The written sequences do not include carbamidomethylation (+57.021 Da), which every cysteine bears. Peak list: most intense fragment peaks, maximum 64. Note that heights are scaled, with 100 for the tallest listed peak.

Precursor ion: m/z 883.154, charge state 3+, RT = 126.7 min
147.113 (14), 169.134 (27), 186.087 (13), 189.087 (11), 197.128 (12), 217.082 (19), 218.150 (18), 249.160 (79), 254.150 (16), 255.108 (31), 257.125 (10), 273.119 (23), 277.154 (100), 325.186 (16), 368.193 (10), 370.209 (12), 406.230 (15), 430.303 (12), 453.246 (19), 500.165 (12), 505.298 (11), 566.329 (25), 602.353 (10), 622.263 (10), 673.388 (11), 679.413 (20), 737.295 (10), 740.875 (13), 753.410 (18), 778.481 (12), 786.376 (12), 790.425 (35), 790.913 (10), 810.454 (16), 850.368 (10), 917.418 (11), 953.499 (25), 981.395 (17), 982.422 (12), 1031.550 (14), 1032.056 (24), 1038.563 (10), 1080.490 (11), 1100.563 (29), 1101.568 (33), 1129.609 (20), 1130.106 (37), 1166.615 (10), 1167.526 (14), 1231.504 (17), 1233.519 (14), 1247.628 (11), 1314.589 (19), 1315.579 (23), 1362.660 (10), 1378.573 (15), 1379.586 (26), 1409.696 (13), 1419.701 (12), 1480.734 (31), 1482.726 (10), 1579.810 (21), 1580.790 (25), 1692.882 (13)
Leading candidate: YLIPVGAQLLVADQQEVHAGDVIAK
Confidence in the match: 99%
Alternative assignments: none
PTMs: none; Formula: C120H195N31O36; Calculated monoisotopic mass: 2646.4381 Da; Matched intensity: 50%; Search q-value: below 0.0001; Protein match: DNA-directed RNA polymerase subunit beta' (rpoC, Q6MJ10); Organism: Bdellovibrio bacteriovorus; Order taken from the database: Y1-L2, P4-V5, G6-L9, D13-Q14, E16-V17, G20-D21, V22-I23
Interpreted peaks: 147.113 y1, 218.150 y2, 430.303 y4, 602.353 y6, 673.388 y7, 810.454 y8, 1038.563 y10, 1166.615 y11, 1409.696 y13, 1480.734 y14, 740.875 y14 2+, 1579.810 y15, 1692.882 y16, 1031.550 y20 2+, 1129.609 y22 2+, 753.410 y22 3+, 277.154 b2, 1100.563 b21-H2O 2+, 249.160 a2, 254.150 internal PVG, 257.125 internal GAQ, 325.186 internal PVGA, 370.209 internal GAQL, 453.246 internal PVGAQ, 566.329 internal PVGAQL, 1032.056 y20 2+ isotope, 1130.106 y22 2+ isotope

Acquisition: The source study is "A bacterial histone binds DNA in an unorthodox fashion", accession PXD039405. Experimental condition: organism: Bdellovibrio bacteriovorus; material: cells; extract: whole cell extract; method: Q Exactive, HCD, 120 min gradient. The proteins had been digested by trypsin. The fragments were produced by HCD.